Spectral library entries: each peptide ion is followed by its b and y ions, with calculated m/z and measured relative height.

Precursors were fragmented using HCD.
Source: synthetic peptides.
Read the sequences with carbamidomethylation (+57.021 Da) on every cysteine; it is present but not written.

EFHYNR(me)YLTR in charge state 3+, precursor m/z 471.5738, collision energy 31
175.119 7 y1
276.167 2 y2
361.719 2 y5++
389.251 3 y3
414.177 3 b3
418.741 23 y6++
500.272 100 y7++
552.314 6 y4
568.802 53 y8++
642.336 7 y9++

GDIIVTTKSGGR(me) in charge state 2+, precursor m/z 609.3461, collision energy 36
173.056 1 b2
189.135 7 y1
286.140 77 b3
303.178 5 y3
310.180 3 y6++
360.704 12 y7++
390.210 22 y4
399.224 20 b4
410.238 19 y8++
466.780 13 y9++
498.292 3 b5
518.305 20 y5
523.322 4 y10++
619.352 33 y6
720.400 100 y7
819.468 91 y8
915.515 2 b9
932.552 25 y9

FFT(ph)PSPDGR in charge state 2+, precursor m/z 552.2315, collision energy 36
175.119 9 y1
222.614 3 y4++
232.140 59 y2
295.144 13 b2
314.656 9 y6++
347.167 8 y3
444.220 31 y4
476.158 8 b3
531.252 27 y5
628.305 100 y6

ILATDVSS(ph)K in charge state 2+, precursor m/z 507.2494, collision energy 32
147.113 22 y1
227.175 100 b2
298.213 16 b3
401.143 11 y3
615.239 7 y5
716.286 28 y6
787.323 73 y7
900.407 24 y8

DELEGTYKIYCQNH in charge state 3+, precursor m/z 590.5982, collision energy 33
156.077 100 y1
245.077 65 b2
270.120 10 y2
358.161 7 b3
398.178 2 y3
481.729 5 y7++
558.209 10 y4
563.261 4 y8++
613.785 2 y9++
642.296 18 y10++
706.817 14 y11++
721.272 17 y5
763.359 10 y12++
834.356 10 y6
962.451 4 y7
1125.515 2 y8